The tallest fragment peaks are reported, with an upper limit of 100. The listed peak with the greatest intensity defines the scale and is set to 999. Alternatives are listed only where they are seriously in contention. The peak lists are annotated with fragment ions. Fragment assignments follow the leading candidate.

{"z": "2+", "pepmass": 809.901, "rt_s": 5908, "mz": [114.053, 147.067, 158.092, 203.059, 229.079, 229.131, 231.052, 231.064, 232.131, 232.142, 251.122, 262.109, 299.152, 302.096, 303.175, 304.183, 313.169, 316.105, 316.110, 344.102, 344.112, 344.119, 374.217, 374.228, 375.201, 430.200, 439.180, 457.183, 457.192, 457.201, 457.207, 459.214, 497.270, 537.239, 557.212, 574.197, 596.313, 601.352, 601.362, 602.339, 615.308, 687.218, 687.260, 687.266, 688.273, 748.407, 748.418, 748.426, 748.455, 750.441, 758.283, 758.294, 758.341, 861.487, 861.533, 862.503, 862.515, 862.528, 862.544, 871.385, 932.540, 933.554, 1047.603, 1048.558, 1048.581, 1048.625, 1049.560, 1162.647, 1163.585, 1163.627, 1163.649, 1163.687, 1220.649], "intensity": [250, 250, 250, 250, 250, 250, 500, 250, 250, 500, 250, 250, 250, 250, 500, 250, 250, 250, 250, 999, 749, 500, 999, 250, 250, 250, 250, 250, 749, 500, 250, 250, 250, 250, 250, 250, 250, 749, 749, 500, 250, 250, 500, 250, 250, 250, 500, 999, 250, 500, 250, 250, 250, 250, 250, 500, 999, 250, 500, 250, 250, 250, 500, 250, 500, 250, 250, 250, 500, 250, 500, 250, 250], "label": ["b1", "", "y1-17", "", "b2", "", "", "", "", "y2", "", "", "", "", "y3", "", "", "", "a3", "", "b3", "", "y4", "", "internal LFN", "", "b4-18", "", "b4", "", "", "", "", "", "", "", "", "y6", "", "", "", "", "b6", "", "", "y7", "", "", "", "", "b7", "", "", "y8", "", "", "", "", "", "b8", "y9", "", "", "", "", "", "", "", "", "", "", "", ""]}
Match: [Acetyl]-ADDLDDALFNLAAGR (0.99)
Molecular formula: C69H107N19O26; Calculated monoisotopic mass: 1617.7635 Da; Backbone bonds with an ion: 11 of 14; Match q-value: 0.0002; Species: Chlamydomonas reinhardtii; Order not shown by the fragments: N10-L11, G14-R15

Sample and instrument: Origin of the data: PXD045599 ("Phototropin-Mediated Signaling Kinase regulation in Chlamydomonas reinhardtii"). Sample organism: Chlamydomonas reinhardtii. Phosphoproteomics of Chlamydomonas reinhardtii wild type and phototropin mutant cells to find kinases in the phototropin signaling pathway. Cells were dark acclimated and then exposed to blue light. The proteins were cleaved with trypsin. The mass spectrometer used for acquisition was TripleTOF 5600.